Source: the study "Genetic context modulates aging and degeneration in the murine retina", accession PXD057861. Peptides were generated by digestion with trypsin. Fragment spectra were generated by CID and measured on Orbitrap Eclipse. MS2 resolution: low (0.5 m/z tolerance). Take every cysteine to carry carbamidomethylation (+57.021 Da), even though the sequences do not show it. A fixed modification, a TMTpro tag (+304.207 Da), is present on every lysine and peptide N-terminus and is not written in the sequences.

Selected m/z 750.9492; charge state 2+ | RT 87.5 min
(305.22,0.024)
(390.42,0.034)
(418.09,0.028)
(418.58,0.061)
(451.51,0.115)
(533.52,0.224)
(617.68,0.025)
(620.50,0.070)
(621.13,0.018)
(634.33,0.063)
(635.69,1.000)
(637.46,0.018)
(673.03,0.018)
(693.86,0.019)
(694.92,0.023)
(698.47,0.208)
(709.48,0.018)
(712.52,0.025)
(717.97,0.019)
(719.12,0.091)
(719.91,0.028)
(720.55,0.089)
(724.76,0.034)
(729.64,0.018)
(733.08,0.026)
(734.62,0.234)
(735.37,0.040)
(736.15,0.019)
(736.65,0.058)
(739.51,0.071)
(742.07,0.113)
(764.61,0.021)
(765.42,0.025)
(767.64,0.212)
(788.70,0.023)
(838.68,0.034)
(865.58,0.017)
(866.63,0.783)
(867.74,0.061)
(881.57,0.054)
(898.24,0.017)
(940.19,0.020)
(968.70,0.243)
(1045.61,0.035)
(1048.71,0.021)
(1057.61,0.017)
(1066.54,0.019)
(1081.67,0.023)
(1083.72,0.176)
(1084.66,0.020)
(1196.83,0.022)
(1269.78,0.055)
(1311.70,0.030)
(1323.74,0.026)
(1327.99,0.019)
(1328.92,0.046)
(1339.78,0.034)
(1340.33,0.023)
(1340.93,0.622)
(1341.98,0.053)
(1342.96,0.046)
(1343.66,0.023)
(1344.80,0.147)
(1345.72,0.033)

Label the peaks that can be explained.
635.69 (y3); 866.63 (b5); 968.70 (y6); 734.62 (y4); 533.52 (b2); 767.64 (b4); 1083.72 (y7); 451.51 (y1); 742.07 (prec-H2O^2); 739.51 (a4); 620.50 (b3); 418.58 (b1); 867.74 (b5 13C); 881.57 (y5); 838.68 (a5); 390.42 (a1); 1084.66 (y7 13C)

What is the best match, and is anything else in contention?
- IDSFVPSK, 99%

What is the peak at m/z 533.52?
The peak at m/z 533.52 is b2: the first 2 residues (ID), charge 1+.

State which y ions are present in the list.
y1, y3, y4, y5, y6 and y7.

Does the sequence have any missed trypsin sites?
No.